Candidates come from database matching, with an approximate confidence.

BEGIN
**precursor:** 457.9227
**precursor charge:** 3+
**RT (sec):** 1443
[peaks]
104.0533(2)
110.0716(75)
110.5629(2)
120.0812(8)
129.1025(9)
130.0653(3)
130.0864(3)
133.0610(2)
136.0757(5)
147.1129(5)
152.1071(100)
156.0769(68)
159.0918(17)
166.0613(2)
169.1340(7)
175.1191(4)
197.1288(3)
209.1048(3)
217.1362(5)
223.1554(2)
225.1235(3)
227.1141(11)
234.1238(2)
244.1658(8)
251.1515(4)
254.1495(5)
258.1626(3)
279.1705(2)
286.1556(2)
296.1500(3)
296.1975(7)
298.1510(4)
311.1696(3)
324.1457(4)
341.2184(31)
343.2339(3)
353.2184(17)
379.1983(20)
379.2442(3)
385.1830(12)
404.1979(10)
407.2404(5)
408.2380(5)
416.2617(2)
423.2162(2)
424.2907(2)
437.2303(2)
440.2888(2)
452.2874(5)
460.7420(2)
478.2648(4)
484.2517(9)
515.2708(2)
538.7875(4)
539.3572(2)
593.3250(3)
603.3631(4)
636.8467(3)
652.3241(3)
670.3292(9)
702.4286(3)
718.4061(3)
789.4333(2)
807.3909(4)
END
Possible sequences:
#1 VK[+68.0262]GVIHWVSAAH - strong, 90%
PTMs: crotonylation on K2
Theoretical neutral mass: 1370.7459 Da
Error: +0.3 ppm
Matched intensity: 54%
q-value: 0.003
Protein match: Glutamine--tRNA ligase (glnS, Q8X9H8)
Position in protein: 453-464
Taxon: Escherichia coli
Measured neutral mass: 1370.746 Da
Cleavage: one end was not made by the enzyme
Peaks accounted for: 156.0769: y1+ +H, 227.1141: y2+ +A, 298.1510: y3+ +A, 385.1830: y4+ +S, 484.2517: y5+ +V, 670.3292: y6+ +W, 807.3909: y7+ +H, 404.1979: y7++, 460.7420: y8++ +I, 538.7875: y10++ +GV, 636.8467: y11++ +K[+68.0262], 296.1975: b2+ +VK[+68.0262], 353.2184: b3+ +G, 452.2874: b4+ +V, 702.4286: b6+ +IH, 209.1048: y2-H2O+, 652.3241: y6-H2O+, 279.1705: b2-NH3+, 424.2907: a4+, 223.1554: internal-IH-CO, 251.1515: internal-IH, 254.1495: internal-K[+68.0262]G, 258.1626: internal-WV-CO, 286.1556: internal-WV, 296.1500: internal-HW-CO, 324.1457: internal-HW, 407.2404: internal-GVIH, 423.2162: internal-HWV, 437.2303: internal-IHW, 110.0716: immonium H, 159.0918: immonium W

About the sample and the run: The biological material was derived from Escherichia coli. Sample details: material: whole-cell protein; genotype: wild type; extract: crotonyl-lysine peptide enrichment. The enzyme used for digestion was trypsin. Mass spectrometer Q Exactive, fragmentation HCD.